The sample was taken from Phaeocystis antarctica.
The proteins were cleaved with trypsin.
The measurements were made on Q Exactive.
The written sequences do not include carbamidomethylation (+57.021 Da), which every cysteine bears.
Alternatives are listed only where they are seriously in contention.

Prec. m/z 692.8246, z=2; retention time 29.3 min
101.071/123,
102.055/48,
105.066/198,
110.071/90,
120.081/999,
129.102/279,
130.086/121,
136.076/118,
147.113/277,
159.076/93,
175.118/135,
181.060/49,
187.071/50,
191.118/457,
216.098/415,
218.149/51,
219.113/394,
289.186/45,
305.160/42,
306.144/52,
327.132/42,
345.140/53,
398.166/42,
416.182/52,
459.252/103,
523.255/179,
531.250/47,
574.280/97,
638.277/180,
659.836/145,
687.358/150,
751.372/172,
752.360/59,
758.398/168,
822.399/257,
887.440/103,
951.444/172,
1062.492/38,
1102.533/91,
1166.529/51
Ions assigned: 147.113: y1 +K, 218.149: y2 +A, 289.186: y3 +A, 523.255: y5 +SM[+15.9949], 638.277: y6 +D, 751.372: y7 +L, 822.399: y8 +A, 951.444: y9 +E, 1166.529: y11 +SQ, 219.113: b2 +FA, 306.144: b3 +S, 129.102: y1-H2O, 130.086: y1-NH3, 459.252: y5-CH4SO, 574.280: y6-CH4SO, 758.398: y8-CH4SO, 887.440: y9-CH4SO, 531.250: y10-H2O²⁺, 1102.533: y11-CH4SO, 191.118: a2, 159.076: int AS, 216.098: int SQ, 327.132: int SQE-H2O, 345.140: int SQE, 101.071: immonium Q, 102.055: immonium E, 120.081: immonium F
ID: FASQEALDSM[+15.9949]AAK
Reliability: very high
Alternative assignments: none close
Molecular formula: C58H93N15O22S
Error: +0.4 ppm
Share of listed intensity explained: 81%
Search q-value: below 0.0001
Precursor neutral mass: 1383.635 Da
Residues whose order the peaks leave open: F1-A2, S9-M10